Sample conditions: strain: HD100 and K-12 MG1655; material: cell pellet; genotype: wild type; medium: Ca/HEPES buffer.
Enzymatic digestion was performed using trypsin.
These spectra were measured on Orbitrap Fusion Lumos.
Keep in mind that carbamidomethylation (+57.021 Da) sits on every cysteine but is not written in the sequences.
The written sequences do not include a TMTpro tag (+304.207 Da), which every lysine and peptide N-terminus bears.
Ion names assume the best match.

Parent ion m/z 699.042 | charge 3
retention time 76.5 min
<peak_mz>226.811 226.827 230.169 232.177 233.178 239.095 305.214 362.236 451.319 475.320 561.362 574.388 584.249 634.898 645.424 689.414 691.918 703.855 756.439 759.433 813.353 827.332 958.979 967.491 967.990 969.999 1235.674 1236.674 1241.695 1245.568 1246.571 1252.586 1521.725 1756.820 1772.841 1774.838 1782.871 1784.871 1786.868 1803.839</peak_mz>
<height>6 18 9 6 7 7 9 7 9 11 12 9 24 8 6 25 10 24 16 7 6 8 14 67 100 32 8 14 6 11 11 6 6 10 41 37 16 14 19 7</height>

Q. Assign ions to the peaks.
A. intact tag = 305.214; b1+ = 362.236; b2+ = 475.320; b5++ = 561.362; b3+ = 574.388; y4+ = 584.249; b6++ = 634.898; b4+ = 689.414; b7++ = 691.918; y8++ = 703.855; b8++ = 756.439; y6+ = 827.332; y9+ = 1521.725

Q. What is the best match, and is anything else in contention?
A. GLVDKFNEYMDR
Estimated probability: 0.99